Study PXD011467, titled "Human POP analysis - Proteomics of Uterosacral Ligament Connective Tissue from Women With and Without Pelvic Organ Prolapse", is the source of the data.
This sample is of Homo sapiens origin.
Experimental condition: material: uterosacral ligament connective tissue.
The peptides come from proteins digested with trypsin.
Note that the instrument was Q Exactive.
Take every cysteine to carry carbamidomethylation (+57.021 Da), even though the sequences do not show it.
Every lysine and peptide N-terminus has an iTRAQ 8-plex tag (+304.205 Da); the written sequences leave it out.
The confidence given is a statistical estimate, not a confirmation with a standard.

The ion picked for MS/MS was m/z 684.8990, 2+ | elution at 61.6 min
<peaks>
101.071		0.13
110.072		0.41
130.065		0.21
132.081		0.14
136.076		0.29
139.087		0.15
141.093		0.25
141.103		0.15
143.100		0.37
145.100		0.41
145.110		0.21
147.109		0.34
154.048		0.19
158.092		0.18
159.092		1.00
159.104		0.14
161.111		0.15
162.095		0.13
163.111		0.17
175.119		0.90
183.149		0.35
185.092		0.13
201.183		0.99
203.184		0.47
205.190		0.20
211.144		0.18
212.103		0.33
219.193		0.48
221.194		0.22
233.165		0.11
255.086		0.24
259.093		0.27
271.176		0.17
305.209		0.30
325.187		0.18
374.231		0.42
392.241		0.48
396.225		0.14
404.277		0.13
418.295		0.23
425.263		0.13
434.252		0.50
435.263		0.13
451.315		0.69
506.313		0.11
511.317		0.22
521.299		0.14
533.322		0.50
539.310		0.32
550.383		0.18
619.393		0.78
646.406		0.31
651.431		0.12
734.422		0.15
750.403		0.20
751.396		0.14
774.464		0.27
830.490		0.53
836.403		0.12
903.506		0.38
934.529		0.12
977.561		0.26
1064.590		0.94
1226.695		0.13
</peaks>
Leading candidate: SFPNLAFIR
Confidence: 0.99
PTMs: only the fixed ones; Theoretical neutral mass: 1367.7868 Da; Share of listed intensity explained: 30%; Bonds covered: 6 of 8; Protein: Prolargin (PRELP, P51888); Position in protein: 264-272
Annotation:
| m/z | ion |
|---|---|
| 175.119 | y1 |
| 435.263 | y3 |
| 506.313 | y4 |
| 619.393 | y5 |
| 830.490 | y7 |
| 977.561 | y8 |
| 392.241 | b1 |
| 539.310 | b2 |
| 750.403 | b4 |
| 934.529 | b6 |
| 158.092 | y1-NH3 |
| 271.176 | y2-NH3 |
| 521.299 | b2-H2O |
| 1064.590 | b7-NH3 |
| 511.317 | a2 |
| 325.187 | int PNL |
| 396.225 | int PNLA |